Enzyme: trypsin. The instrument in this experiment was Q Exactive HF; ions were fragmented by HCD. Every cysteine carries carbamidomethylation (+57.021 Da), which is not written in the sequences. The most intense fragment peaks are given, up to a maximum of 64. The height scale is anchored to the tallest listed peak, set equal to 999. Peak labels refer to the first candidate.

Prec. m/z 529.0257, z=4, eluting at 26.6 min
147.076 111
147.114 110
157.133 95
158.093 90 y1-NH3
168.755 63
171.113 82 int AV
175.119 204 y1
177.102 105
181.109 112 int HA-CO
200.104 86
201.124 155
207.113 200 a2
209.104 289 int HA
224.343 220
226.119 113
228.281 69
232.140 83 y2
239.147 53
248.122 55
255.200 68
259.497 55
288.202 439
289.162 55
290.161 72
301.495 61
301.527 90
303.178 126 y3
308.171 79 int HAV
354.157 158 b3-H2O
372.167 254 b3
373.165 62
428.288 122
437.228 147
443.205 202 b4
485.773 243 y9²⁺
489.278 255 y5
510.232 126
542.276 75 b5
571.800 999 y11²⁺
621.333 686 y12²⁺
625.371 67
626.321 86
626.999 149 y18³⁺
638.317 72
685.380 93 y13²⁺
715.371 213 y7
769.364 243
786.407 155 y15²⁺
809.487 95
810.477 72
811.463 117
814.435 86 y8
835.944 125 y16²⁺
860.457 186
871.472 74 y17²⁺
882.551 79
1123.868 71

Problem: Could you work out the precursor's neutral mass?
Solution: Neutral mass = 4 × (m/z − 1.00728) = 2112.074 Da.

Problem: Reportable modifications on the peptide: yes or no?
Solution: No, none.

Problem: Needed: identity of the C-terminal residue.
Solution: Arginine, symbol R.

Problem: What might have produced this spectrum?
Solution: AYHAVSDKVGDRVPESVAGR
Match probability: 99%

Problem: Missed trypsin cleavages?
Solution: Count: 2. Location: after K8 and R12.